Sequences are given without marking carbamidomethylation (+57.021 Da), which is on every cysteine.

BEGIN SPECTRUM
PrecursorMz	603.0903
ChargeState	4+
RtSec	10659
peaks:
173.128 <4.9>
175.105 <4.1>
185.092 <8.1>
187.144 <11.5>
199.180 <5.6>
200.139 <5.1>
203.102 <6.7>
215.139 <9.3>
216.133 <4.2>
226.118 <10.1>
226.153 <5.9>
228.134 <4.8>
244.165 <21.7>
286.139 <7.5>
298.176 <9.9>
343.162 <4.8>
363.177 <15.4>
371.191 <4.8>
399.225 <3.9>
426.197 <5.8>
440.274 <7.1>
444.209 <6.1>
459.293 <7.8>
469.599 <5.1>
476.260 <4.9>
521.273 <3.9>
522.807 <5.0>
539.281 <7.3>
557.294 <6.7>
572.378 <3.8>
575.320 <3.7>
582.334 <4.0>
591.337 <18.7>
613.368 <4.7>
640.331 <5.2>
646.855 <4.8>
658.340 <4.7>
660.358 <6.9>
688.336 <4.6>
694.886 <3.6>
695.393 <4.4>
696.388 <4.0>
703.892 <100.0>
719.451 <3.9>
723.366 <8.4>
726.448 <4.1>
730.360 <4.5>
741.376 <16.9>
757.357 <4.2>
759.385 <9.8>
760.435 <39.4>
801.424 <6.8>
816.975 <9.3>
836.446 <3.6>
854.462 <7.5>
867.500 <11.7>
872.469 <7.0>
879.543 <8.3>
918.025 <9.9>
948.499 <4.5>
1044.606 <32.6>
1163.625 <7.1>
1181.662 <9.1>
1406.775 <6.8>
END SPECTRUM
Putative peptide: SATTTLTTILPQHPDIFISKPK (prob. 0.99)
Chemical formula: C110H181N27O33; Calculated mass: 2408.3315 Da; Error: +0.2 ppm; Explained intensity: 71%; Bonds covered: 11 of 21; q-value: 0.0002; Residues whose order the peaks leave open: S1-L6, P11-Q12, P14-I16, S19-K20, P21-K22
Matched peaks:
mz,ion
185.092,int(TT-H2O)
187.144,int(TL-CO)
203.102,int(TT)
215.139,int(TL)
216.133,int(SK)
226.118,int(PQ)
226.153,y2-H2O
244.165,y2
343.162,b4-H2O
363.177,int(PQH)
444.209,b5-H2O
459.293,y4
469.599,y12^3+
476.260,int(LPQH)
522.807,y9^2+
557.294,b6-H2O
572.378,y5
582.334,y10-H2O^2+
591.337,y10^2+
646.855,y11-NH3^2+
658.340,b7-H2O
688.336,int(PQHPDI)
694.886,y12-H2O^2+
695.393,y12-H2O^2+ iso1
703.892,y12^2+
719.451,y6
759.385,b8-H2O
760.435,y13^2+
816.975,y14^2+
867.500,y15^2+
872.469,b9-H2O
918.025,y16^2+
1044.606,y9
1181.662,y10
1406.775,y12

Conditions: Protein digestion was performed with trypsin. Which instrument and fragmentation? Q Exactive and HCD.